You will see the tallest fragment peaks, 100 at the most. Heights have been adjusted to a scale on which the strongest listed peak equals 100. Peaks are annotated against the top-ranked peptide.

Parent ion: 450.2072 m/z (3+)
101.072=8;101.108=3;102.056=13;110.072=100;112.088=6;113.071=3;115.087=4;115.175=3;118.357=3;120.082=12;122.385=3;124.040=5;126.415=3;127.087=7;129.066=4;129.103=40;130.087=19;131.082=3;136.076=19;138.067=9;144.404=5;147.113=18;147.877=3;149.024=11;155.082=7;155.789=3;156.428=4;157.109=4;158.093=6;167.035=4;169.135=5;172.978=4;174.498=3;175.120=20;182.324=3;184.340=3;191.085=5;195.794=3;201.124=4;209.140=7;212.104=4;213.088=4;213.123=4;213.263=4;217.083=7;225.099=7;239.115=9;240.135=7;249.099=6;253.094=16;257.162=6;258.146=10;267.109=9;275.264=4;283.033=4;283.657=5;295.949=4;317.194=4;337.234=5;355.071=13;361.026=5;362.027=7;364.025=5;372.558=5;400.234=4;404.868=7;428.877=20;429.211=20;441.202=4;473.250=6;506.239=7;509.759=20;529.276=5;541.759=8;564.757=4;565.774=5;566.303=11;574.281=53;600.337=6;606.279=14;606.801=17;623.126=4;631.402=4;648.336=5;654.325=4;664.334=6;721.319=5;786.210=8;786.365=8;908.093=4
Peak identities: imm E (102.056); imm H (110.072); imm R-NH3 (112.088); imm F (120.082); y1-H2O (157.109); y1-NH3 (158.093); y1 (175.120); a2 (239.115); b2-H2O (249.099); b2 (267.109); y3 (317.194); y4-CH4SO (400.234); precursor-CH4SO+++ (428.877); precursor-CH4SO+++ isotope (429.211); y8++ (506.239); y9-CH4SO++ (509.759); y5-CH4SO (529.276); y9++ (541.759); y10-CH4SO++ (574.281); y10++ (606.279)
What it could be:
* HEAFRDEM(+15.99)AAR [0.99]
Mods: oxidation on M8 | Calculated mass: 1347.5990 Da | Precursor mass error: +0.6 ppm | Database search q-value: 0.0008 | From protein: Spectrin beta chain (SPTBN2, A0A671YL46) | Position in protein: 683-693 | Taxon: Sparus aurata | Observed mass: 1347.600 Da | Residues whose order the peaks leave open: F4-M8

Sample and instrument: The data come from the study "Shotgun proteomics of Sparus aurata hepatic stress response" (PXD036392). The specimen is from Sparus aurata. Conditions of this sample: material: liver; trial: overcrowding; time: 54 days. Protease for the digest: trypsin. The experiment used Q Exactive as its mass spectrometer.